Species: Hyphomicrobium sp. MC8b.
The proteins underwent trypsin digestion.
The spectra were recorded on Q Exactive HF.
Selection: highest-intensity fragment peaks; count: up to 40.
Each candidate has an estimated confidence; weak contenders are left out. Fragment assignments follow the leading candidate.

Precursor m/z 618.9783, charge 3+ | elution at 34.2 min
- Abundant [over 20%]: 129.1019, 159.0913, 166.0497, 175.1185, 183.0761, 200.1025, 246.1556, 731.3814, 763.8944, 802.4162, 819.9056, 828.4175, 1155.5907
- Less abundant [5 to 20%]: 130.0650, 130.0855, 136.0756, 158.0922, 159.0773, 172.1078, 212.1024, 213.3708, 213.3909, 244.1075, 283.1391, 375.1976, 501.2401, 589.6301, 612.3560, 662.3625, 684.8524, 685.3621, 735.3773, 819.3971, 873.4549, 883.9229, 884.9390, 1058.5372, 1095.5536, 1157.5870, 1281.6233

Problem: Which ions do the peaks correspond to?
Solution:
175.12,y1
246.16,y2
375.20,y3
731.38,y6
802.42,y7
873.45,y8
1058.54,y10
1155.59,y11
684.85,y13^2
735.38,y14^2
763.89,y15^2
828.42,y16^2
200.10,b2
158.09,y1-17
819.40,y16-18^2
819.91,y16-17^2
883.92,y17-17^2
183.08,b2-17
172.11,a2
159.08,int(GT)
244.11,int(GW)
283.14,int(PGQ)
159.09,Imm-W

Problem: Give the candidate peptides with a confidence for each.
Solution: AQEGTGRPGQAALGWEAR (prob. 0.99)

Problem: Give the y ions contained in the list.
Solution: y1, y2, y3, y6, y7, y8, y10, y11, y13, y14, y15 and y16.

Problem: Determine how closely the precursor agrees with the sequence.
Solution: The error is -0.1 ppm, given a calculated m/z of 618.9784.

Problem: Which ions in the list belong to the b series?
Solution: b2.

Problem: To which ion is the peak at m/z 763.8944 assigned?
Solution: The annotation at m/z 763.8944 is y15^2, which stands for the last 15 residues (GTGRPGQAALGWEAR), charge 2+.